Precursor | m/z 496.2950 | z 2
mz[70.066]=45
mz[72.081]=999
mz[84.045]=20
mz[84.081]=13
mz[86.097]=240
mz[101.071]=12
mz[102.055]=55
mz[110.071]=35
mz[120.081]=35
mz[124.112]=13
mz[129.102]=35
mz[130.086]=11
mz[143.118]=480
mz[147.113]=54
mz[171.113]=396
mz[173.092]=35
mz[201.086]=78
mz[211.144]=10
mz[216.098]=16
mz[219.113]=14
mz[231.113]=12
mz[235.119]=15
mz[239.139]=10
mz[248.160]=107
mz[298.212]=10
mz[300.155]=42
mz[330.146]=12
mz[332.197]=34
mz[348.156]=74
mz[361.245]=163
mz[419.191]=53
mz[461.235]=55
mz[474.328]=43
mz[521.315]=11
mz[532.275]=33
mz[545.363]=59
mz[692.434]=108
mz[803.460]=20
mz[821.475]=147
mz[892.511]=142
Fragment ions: 147.11 is y1 +K, 248.16 is y2 +T, 361.25 is y3 +L, 474.33 is y4 +I, 545.36 is y5 +A, 692.43 is y6 +F, 821.48 is y7 +E, 892.51 is y8 +A, 171.11 is b2 +VA, 300.16 is b3 +E, 129.10 is y1-H2O, 130.09 is y1-NH3, 803.46 is y7-H2O, 143.12 is a2, 173.09 is internal AE-CO, 201.09 is internal AE, 219.11 is internal FA, 298.21 is internal AIL, 330.15 is internal AEF-H2O, 332.20 is internal FAI, 348.16 is internal AEF, 419.19 is internal AEFA, 461.24 is internal EFAI, 72.08 is imm(V), 84.05 is imm(E-H2O), 84.08 is imm(K-NH3), 86.10 is imm(L/I), 102.06 is imm(E), 120.08 is imm(F)
Leading candidate: VAEFAILTK (0.99)
Modifications: none
Elemental formula: C47H78N10O13
Monoisotopic mass: 990.5750 Da
Error: +0.5 ppm
Matched intensity: 94%
Precursor neutral mass: 990.575 Da

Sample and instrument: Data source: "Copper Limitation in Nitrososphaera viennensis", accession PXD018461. The sample was obtained from Nitrososphaera viennensis EN76. Experimental condition: strain: EN76; material: cells; treatment: copper limitation (TETA chelator); time: 13 days; extract: TRIzol protein extract. Digestion of the proteins employed trypsin. The instrument was Q Exactive Plus. Charge deconvolution was applied to those fragments whose charge was readable.